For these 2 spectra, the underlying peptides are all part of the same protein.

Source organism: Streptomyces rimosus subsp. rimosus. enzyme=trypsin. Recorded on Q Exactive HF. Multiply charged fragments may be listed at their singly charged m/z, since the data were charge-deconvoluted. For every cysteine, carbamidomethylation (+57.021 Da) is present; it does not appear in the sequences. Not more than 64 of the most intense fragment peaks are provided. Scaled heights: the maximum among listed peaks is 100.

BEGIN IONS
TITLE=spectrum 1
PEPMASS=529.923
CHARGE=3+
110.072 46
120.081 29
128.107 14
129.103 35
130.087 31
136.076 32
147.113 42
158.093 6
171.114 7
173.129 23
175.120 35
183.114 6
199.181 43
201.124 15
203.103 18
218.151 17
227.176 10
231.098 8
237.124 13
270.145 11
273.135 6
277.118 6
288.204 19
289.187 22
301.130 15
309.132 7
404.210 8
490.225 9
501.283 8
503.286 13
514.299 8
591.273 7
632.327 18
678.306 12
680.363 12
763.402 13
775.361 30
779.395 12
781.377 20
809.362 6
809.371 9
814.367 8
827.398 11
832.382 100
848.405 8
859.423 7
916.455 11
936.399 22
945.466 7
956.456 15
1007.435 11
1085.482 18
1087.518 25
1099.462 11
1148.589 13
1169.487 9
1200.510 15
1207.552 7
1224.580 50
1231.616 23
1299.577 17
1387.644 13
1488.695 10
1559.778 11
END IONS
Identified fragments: 1224.580 is y11 | 110.072 is imm. H | 147.113 is y1 | 129.103 is y1-H2O | 136.076 is imm. Y | 130.087 is y1-NH3 | 120.081 is imm. F | 1087.518 is y10 | 173.129 is a2 | 289.187 is y3 | 781.377 is a7 | 632.327 is y6 | 1085.482 is b9 | 1299.577 is b11 | 218.151 is y2 | 301.130 is int. YH | 201.124 is b2 | 503.286 is y5 | 1387.644 is y12 | 779.395 is y7 | 916.455 is y8 | 1488.695 is y13 | 809.371 is b7 | 1207.552 is y11-NH3 | 309.132 is int. HGN | 183.114 is b2-H2O | 273.135 is int. YH-CO | 277.118 is int. FE
Call: VTYHGNHFEVDAAK
Est. probability: 0.99

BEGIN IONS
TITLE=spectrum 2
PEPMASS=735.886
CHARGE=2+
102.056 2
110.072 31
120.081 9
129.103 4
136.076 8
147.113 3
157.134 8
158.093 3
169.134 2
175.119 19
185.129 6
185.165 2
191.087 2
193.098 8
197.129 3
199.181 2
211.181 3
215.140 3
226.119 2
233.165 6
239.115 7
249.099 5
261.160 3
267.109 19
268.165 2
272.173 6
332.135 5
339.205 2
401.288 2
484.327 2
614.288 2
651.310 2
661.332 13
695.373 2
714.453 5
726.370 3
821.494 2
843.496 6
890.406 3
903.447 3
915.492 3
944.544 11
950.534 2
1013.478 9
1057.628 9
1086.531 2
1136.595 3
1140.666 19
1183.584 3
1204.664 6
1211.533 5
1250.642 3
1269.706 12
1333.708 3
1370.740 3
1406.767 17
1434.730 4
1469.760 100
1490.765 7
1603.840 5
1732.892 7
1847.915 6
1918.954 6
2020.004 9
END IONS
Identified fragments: 110.072 is imm. H | 267.109 is b2 | 1140.666 is y10-CH4SO | 175.119 is y1 | 1269.706 is y11-CH4SO | 944.544 is y8 | 1057.628 is y9 | 239.115 is a2 | 1204.664 is y10 | 843.496 is y7 | 714.453 is y6 | 249.099 is b2-H2O | 1333.708 is y11 | 158.093 is y1-NH3 | 102.056 is imm. E | 401.288 is y3
Call: HEM[+15.9949]LTEALEIIR
Est. probability: 0.99

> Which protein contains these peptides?
F420-dependent glucose-6-phosphate dehydrogenase (fgd2, A0ABY3YS27).

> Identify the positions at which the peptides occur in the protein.
HEMLTEALEIIR (125-136), VTYHGNHFEVDAAK (144-157).

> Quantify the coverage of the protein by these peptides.
26 of 321 residues; coverage 8%.